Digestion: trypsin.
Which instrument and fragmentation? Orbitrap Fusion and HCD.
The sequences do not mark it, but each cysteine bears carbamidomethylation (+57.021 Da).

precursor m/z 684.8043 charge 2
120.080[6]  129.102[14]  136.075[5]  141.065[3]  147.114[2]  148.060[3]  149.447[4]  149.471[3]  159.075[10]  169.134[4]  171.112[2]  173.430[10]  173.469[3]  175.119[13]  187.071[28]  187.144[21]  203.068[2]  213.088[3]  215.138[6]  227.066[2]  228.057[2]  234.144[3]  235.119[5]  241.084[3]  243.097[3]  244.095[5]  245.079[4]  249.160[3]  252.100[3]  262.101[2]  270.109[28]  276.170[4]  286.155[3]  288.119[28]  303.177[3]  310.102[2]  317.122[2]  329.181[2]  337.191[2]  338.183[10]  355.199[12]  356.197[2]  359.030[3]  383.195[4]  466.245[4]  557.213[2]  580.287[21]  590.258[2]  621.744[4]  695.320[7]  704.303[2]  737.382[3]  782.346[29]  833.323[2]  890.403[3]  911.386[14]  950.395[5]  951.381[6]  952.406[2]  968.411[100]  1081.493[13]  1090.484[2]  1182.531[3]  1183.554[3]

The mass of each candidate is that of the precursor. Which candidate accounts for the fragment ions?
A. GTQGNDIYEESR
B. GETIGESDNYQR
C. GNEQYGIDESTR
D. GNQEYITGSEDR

B.

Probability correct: 0.99
Identified fragments: {"136.075": "imm Y", "159.075": "a2+", "171.112": "int. IG", "175.119": "y1+", "187.071": "b2+", "187.144": "int. TI-CO", "203.068": "int. SD", "215.138": "int. TI", "270.109": "b3-H2O+", "286.155": "y2-NH3+", "288.119": "b3+", "303.177": "y2+", "383.195": "b4-H2O+", "466.245": "y3+", "580.287": "y4+", "695.320": "y5+", "782.346": "y6+", "911.386": "y7+", "950.395": "y8-H2O+", "951.381": "y8-NH3+", "968.411": "y8+", "1081.493": "y9+", "1182.531": "y10+"}